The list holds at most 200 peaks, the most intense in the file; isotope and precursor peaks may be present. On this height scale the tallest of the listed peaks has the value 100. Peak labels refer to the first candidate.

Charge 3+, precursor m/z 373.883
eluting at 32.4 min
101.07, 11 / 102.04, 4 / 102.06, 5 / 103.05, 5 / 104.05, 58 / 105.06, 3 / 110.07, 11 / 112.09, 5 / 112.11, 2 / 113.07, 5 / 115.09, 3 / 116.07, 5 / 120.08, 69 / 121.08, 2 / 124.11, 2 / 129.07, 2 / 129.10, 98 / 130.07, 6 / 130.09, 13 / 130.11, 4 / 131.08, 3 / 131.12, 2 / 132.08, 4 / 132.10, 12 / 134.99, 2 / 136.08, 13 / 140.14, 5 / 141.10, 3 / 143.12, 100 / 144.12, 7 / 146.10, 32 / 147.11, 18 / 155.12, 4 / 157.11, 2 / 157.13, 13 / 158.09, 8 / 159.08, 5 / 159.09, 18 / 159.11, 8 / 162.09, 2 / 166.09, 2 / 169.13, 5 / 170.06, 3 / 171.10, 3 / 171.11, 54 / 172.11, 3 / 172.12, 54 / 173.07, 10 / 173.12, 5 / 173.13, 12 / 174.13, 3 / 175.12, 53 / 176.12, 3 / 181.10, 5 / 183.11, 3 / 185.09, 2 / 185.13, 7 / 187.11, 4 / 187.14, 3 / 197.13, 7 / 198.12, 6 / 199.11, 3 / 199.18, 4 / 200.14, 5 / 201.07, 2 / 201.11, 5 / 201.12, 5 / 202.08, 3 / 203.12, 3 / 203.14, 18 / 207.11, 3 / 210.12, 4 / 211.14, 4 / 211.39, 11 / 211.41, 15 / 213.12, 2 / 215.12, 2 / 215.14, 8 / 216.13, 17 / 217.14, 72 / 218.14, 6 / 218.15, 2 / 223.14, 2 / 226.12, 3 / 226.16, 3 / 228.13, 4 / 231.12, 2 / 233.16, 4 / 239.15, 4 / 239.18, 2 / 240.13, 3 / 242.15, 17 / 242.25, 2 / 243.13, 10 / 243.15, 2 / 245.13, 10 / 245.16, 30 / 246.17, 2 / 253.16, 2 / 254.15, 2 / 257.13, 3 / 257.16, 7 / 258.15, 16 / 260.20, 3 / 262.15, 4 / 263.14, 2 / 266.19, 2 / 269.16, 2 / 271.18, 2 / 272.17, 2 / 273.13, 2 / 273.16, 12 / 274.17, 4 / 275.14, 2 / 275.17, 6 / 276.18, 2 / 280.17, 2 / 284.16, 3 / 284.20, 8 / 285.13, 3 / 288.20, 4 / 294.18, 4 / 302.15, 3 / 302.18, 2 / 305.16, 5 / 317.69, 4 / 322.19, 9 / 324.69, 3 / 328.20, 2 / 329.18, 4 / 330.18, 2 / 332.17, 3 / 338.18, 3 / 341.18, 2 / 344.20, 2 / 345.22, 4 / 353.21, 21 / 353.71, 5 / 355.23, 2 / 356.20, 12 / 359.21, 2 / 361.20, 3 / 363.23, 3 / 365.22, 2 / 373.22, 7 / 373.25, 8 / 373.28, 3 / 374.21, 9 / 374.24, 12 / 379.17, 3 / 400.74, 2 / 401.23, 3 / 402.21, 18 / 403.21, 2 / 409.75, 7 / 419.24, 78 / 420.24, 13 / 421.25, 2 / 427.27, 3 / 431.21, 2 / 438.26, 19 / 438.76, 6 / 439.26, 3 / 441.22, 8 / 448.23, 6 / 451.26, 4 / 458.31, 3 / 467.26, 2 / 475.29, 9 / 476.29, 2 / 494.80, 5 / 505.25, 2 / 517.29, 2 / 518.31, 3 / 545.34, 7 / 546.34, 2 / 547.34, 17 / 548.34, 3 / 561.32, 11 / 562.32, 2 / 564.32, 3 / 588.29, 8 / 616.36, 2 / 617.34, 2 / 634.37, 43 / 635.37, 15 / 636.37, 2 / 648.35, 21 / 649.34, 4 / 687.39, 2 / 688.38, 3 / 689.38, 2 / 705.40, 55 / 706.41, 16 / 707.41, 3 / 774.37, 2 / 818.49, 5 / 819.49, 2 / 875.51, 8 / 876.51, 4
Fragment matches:
Imm-M	104.05
Imm-M isotope	105.06
Imm-R-NH3	112.09
Imm-F	120.08
Imm-F isotope	121.08
y1-H2O	157.11
y1-NH3	158.09
y1	175.12
y1 isotope	176.12
y3²⁺	210.12
a2	217.14
a2 isotope	218.14
internal GLA	242.15
internal GLA isotope	243.15
b2	245.13
y4²⁺	274.17
internal LGL	284.20
b3	302.15
y2-NH3	305.16
y5²⁺	317.69
y2	322.19
internal GLAS	329.18
internal GLAS isotope	330.18
y6-H2O²⁺	344.20
y6²⁺	353.21
y6²⁺ isotope	353.71
internal LGLA	355.23
internal KPF	373.22
y7-H2O²⁺	400.74
y7-NH3²⁺	401.23
y3-NH3	402.21
y3-NH3 isotope	403.21
y7²⁺	409.75
y3	419.24
y3 isotope	420.24
y3 2nd isotope	421.25
y8²⁺	438.26
y8²⁺ isotope	438.76
y8²⁺ 2nd isotope	439.26
y9²⁺	494.80
y4	547.34
y4 isotope	548.34
y5-H2O	616.36
y5-NH3	617.34
y5	634.37
y5 isotope	635.37
y5 2nd isotope	636.37
y6-H2O	687.39
y6-NH3	688.38
y6-NH3 isotope	689.38
y6	705.40
y6 isotope	706.41
y6 2nd isotope	707.41
y7	818.49
y7 isotope	819.49
y8	875.51
y8 isotope	876.51
Likeliest peptide: MLGLASKPFR
Est. probability: 0.99
Modifications: none
Theoretical neutral mass: 1118.6270 Da
Explained intensity: 41%
Bonds covered: 9 of 9
Precursor neutral mass: 1118.627 Da

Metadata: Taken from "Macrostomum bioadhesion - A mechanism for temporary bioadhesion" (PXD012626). The sample material stems from Macrostomum lignano. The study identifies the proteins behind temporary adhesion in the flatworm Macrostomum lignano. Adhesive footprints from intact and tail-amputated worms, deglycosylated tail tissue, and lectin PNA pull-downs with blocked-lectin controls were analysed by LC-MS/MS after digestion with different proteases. Experimental condition: strain: DV1. Protein cleavage by trypsin. MS instrument: Q Exactive | fragmentation: HCD.